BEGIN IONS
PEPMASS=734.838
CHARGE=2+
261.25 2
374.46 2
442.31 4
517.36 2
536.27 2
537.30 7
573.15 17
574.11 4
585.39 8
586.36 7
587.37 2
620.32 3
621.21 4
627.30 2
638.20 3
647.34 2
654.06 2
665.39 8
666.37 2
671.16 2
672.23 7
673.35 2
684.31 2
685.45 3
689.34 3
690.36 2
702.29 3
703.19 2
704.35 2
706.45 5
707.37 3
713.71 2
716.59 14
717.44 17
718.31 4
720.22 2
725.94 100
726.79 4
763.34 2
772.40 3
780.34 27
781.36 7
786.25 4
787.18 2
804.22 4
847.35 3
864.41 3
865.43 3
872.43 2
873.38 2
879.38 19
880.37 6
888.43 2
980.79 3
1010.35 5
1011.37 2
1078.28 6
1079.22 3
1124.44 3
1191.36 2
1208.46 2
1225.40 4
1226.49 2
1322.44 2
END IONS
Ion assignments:
y2 261.25
y4 537.30
y5 665.39
y6 780.34
y7 879.38
y8 1010.35
y9 1124.44
y10 1225.40
b6 689.34
b7 804.22
y6-NH3 763.34
b5-NH3 573.15
b6-NH3 672.23
b7-H2O 786.25
b9-NH3 1078.28
b10-NH3 1191.36
precursor-H2O²⁺ 725.94
b5-NH3 13C 574.11
y5 13C 666.37
b6-NH3 13C 673.35
b6 13C 690.36
y6 13C 781.36
y7 13C 880.37
y8 13C 1011.37
b9-NH3 13C 1079.22
y10 13C 1226.49
Best candidate: QDTNMVDQYLNK 0.99
Elemental formula: C61H97N17O23S | Theoretical neutral mass: 1467.6664 Da | Source protein: Cytosolic fatty-acid binding proteins domain-containing protein (BEMITA_LOCUS4708, A0A9P0A8C8) | Position in protein: 49-60 | Order taken from the database: Q1-D2, Y9-L10, N11-K12

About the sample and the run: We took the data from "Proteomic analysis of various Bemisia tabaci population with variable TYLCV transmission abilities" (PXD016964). The sample comes from Bemisia tabaci. Experimental condition: material: whole adult insects; medium: cotton seedlings. Proteins were digested with trypsin. The mass spectrometer used for acquisition was LTQ Orbitrap Velos. Fragment masses are of low resolution, good to about 0.5 m/z.